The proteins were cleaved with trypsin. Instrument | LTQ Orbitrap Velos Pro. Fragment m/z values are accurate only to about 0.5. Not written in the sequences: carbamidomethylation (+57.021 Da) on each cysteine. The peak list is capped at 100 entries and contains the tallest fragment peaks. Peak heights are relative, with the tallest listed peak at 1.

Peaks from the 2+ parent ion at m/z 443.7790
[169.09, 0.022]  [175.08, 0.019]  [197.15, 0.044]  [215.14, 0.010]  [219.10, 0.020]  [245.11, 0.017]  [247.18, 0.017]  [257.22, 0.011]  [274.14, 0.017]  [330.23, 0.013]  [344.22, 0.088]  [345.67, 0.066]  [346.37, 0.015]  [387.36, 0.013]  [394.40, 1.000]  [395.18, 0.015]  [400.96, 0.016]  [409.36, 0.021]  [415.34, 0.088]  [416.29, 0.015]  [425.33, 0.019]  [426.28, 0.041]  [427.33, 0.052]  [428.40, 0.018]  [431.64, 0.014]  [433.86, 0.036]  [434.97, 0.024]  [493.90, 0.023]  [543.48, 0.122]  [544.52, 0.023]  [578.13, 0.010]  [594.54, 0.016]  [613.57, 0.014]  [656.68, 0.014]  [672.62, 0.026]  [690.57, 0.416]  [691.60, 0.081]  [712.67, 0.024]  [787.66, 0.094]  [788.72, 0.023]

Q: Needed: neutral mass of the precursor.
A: 885.543 Da, found by subtracting 1.00728 from the m/z and multiplying the difference by 2.

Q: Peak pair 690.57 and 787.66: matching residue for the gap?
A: That is a gap of 97.09, so it matches proline (P) (residue mass 97.05).

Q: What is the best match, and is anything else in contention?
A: VPFVGLVR
Match probability: 99%

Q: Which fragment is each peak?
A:
| m/z | ion |
|---|---|
| 543.48 | y5 |
| 690.57 | y6 |
| 345.67 | y6^2 |
| 787.66 | y7 |
| 394.40 | y7^2 |
| 197.15 | b2 |
| 344.22 | b3 |
| 712.67 | b7 |
| 427.33 | y4-NH3 |
| 672.62 | y6-H2O |
| 169.09 | a2 |
| 415.34 | a4 |
| 428.40 | y4-NH3 13C |
| 544.52 | y5 13C |
| 691.60 | y6 13C |
| 788.72 | y7 13C |

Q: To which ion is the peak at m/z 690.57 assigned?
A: m/z 690.57 represents y6, namely the last 6 residues (FVGLVR), charge 1+.

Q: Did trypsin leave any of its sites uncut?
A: No missed sites.

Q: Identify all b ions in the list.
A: b2, b3 and b7.

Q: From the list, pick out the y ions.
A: y5, y6 and y7.